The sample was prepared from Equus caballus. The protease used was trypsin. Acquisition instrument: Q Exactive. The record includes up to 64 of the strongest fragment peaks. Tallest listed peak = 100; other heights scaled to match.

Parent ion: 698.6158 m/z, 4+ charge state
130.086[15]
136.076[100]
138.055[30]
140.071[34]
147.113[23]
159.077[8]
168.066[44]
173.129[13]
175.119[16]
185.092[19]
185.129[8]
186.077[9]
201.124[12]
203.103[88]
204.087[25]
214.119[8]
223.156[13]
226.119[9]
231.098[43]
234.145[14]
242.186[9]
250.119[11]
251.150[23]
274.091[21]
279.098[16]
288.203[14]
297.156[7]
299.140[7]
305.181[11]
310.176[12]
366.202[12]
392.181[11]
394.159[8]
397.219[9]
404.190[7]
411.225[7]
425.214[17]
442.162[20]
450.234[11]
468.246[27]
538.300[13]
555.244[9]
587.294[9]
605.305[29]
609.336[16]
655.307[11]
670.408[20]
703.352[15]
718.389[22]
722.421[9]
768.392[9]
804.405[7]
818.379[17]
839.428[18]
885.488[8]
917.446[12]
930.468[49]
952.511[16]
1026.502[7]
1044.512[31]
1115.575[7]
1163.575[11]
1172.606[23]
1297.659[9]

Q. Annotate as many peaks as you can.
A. 147.113 y1, 310.176 y2, 411.225 y3, 468.246 y4, 605.305 y5, 718.389 y6, 930.468 y8, 1044.512 y9, 1172.606 y10, 231.098 b2, 655.307 b6, 768.392 b7, 839.428 b8, 952.511 b9, 1115.575 b10, 130.086 y1-NH3, 450.234 y4-H2O, 587.294 y5-H2O, 1026.502 y9-H2O, 203.103 a2, 159.077 internal GT, 173.129 internal SI-CO, 185.129 internal LA, 201.124 internal SI, 223.156 internal IH-CO, 242.186 internal IK, 251.150 internal IH, 279.098 internal YD, 392.181 internal YDL, 425.214 internal SSIH, 442.162 internal YYD, 555.244 internal LYYD, 136.076 imm Y

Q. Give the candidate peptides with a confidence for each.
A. TESSIHLALYYDLIKNPDIHGTYK (99%)

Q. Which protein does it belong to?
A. Serpin family F member 1 (SERPINF1, A0A9L0TIY3), residues 109 to 132; it is shared, with other genes numbering 1.